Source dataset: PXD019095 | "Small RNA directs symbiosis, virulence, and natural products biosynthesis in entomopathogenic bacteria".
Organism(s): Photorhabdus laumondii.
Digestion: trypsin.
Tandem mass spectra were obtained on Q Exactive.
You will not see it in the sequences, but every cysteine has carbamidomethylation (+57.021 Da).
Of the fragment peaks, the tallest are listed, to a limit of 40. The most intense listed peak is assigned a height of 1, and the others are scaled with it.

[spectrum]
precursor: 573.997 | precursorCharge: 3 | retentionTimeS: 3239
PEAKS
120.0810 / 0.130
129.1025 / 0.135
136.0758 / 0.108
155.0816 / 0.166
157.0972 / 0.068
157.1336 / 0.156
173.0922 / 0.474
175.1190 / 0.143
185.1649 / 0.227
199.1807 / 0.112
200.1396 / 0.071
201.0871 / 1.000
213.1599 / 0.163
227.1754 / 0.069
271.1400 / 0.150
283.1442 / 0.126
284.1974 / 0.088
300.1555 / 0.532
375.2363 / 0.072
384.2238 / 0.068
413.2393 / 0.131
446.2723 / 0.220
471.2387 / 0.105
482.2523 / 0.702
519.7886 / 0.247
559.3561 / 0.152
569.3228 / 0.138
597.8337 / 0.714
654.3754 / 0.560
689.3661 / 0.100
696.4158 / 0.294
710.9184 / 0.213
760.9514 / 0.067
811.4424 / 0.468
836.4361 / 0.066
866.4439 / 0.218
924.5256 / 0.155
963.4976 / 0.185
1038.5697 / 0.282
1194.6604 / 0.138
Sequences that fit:
#1 AEVLLGVNIDHIATVR	0.99
Elemental formula: C76H130N22O23
Calculated mass: 1718.9679 Da
Share of listed intensity explained: 76%
Organism: Photorhabdus laumondii
Measured neutral mass: 1718.969 Da
Fragment matches: int(GV-CO) 129.1025 | int(GV) 157.0972 | a2 173.0922 | y1 175.1190 | int(VL-CO) 185.1649 | int(LL-CO) 199.1807 | b2 201.0871 | int(VL) 213.1599 | int(LL) 227.1754 | int(GVN) 271.1400 | int(LLG) 284.1974 | b3 300.1555 | y3 375.2363 | int(LGVN) 384.2238 | b4 413.2393 | y4 446.2723 | y9++ 519.7886 | y5 559.3561 | y10++ 569.3228 | y11++ 597.8337 | y12++ 654.3754 | y6 696.4158 | y13++ 710.9184 | y7 811.4424 | y8 924.5256 | y9 1038.5697 | y11 1194.6604